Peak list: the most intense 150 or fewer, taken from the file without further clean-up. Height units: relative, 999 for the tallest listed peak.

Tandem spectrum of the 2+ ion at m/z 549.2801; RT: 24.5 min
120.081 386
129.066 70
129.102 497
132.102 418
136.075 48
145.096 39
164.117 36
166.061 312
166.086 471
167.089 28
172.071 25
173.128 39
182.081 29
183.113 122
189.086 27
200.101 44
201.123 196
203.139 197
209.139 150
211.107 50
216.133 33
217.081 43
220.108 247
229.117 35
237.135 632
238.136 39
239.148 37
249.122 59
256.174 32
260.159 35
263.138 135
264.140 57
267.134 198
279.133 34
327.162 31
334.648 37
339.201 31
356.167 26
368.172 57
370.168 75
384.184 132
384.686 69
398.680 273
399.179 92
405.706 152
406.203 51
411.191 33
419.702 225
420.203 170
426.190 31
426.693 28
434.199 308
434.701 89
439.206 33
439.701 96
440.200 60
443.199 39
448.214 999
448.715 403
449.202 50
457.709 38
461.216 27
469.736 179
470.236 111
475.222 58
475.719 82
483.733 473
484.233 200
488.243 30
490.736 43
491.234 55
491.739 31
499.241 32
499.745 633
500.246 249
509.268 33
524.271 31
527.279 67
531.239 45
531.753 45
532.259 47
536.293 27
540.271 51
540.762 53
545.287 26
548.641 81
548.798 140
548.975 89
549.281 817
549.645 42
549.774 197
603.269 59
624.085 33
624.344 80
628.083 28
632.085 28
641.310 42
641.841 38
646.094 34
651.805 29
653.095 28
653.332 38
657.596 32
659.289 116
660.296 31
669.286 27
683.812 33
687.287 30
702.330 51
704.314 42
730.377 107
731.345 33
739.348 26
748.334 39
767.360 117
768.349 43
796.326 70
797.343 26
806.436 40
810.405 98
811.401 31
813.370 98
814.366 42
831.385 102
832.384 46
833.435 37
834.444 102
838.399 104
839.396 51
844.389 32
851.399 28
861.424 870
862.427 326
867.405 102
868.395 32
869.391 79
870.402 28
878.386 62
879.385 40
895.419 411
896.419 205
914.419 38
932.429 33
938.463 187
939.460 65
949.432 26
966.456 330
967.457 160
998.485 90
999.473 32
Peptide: VHMRENAGAL
Confidence in the match: 0.99
Elemental formula: C45H76N16O14S
Theoretical neutral mass: 1096.5448 Da
Share of listed intensity explained: 56%
Cleavages seen: 9 of 9
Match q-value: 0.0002
Peak labels: 448.21 is b8^2+; 861.42 is y8; 549.28 is precursor^2+; 499.75 is y9^2+; 237.14 is b2; 483.73 is b9^2+; 132.10 is y1; 895.42 is b8; 448.72 is b8^2+ iso1; 966.46 is b9; 862.43 is y8 iso1; 500.25 is y9^2+ iso1; 419.70 is b7^2+; 896.42 is b8 iso1; 484.23 is b9^2+ iso1; 203.14 is y2; 938.46 is a9; 420.20 is b7^2+ iso1; 967.46 is b9 iso1; 209.14 is a2; 384.18 is b6^2+; 767.36 is b6; 730.38 is y7; 838.40 is b7; 810.41 is a7; 439.70 is b8-NH3^2+; 998.49 is y9; 129.07 is int(AG); 384.69 is b6^2+ iso1; 939.46 is a9 iso1; 878.39 is b8-NH3; 440.20 is b8-NH3^2+ iso1; 475.22 is b9-NH3^2+; 368.17 is b3; 491.23 is y9-NH3^2+; 540.76 is precursor-NH3^2+; 839.40 is b7 iso1; 540.27 is precursor-H2O^2+; 200.10 is int(AGA); 490.74 is y9-H2O^2+; 879.39 is b8-NH3 iso1; 238.14 is b2 iso1; 260.16 is y3; 411.19 is b7-NH3^2+; 439.21 is b8-H2O^2+; 327.16 is b5^2+; 491.74 is y9-NH3^2+ iso1; 524.27 is b4; 949.43 is b9-NH3

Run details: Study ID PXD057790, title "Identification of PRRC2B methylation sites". Sample: Homo sapiens. Sample conditions: strain: HEK 293T; extract: chymotrypsin digest. Digestion: chymotrypsin. Recorded with HCD fragmentation (instrument: Q Exactive).